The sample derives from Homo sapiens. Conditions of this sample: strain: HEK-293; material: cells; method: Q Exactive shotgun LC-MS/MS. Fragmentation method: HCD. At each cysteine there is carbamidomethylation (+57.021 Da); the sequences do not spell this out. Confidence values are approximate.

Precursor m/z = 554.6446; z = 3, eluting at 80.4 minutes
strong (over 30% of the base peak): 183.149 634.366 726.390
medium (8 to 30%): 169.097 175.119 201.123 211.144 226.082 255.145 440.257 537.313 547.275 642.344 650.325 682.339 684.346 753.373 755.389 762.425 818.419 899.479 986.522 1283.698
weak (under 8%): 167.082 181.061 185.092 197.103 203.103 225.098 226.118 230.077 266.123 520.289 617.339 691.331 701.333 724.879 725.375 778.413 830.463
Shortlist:
  PLPAPSLSHQPPPAPR	0.99
Modifications: none | Molecular formula: C76H120N22O20 | Theoretical neutral mass: 1660.9049 Da | Mass error: +4.2 ppm | Share of listed intensity explained: 76% | From protein: YLP motif-containing protein 1 (YLPM1, P49750) | Organism: Homo sapiens | Residues whose order the peaks leave open: P1-L2, P3-A4, P5-L7, P13-P15
Ion assignments: 167.082 = internal PS-H2O, 169.097 = internal PA, 175.119 = y1, 183.149 = a2, 185.092 = internal PS, 197.103 = internal SH-CO, 201.123 = internal SL, 211.144 = b2, 225.098 = internal SH, 226.118 = internal QP, 255.145 = y2-NH3, 266.123 = internal HQ, 440.257 = y4, 520.289 = y5-NH3, 537.313 = y5, 617.339 = y6-NH3, 634.366 = y6, 642.344 = y12²⁺, 650.325 = internal PSLSHQ, 726.390 = y14²⁺, 762.425 = y7, 899.479 = y8, 986.522 = y9, 1283.698 = y12